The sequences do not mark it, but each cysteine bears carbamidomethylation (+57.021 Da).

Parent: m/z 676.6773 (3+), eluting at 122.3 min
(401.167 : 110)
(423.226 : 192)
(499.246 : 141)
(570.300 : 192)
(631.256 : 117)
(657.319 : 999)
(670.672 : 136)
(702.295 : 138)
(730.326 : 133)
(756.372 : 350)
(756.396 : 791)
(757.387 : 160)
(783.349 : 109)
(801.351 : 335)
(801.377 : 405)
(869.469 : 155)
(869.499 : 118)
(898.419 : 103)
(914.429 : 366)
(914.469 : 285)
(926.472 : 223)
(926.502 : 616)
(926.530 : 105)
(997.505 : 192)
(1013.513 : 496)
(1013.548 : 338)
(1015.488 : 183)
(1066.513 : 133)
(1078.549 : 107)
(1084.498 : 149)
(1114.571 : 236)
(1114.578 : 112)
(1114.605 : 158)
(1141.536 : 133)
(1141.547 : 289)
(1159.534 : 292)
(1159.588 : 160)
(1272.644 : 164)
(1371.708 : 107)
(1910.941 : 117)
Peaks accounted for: 401.167 -> internal PSSE | 423.226 -> y(3) | 570.300 -> y(4) | 631.256 -> internal PSSETE | 657.319 -> y(5) | 670.672 -> precursor-H2O+++ | 730.326 -> b(7) | 756.396 -> y(6) | 783.349 -> b(8)-H2O | 801.351 -> b(8) | 869.469 -> y(7) | 914.429 -> b(9) | 926.502 -> y(8) | 1013.513 -> y(9) | 1015.488 -> b(10) | 1084.498 -> b(11)-H2O | 1114.578 -> y(10) | 1141.536 -> b(12)-H2O | 1159.534 -> b(12) | 1272.644 -> b(13) | 1371.708 -> b(14) | 1910.941 -> y(18)-H2O
Interpretation: VPSSETEALTSGLVSFFEK
Confidence: 99%
Also possible: none close
Theoretical neutral mass: 2027.0099 Da
Bond coverage: 10 of 18
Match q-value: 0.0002
Protein match: Rab GDP dissociation inhibitor (D915_001249, A0A4E0RG70)
Protein's organism: Fasciola hepatica
Residues whose order the peaks leave open: V1-E7, F17-K19

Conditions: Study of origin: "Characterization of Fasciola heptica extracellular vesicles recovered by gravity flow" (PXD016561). Derived from Fasciola hepatica. Sample conditions: material: extracellular vesicles from excretory-secretory products; time: adult stage, 5 h culture; extract: gravity flow dialysis isolation. Peptides were produced with trypsin as the protease.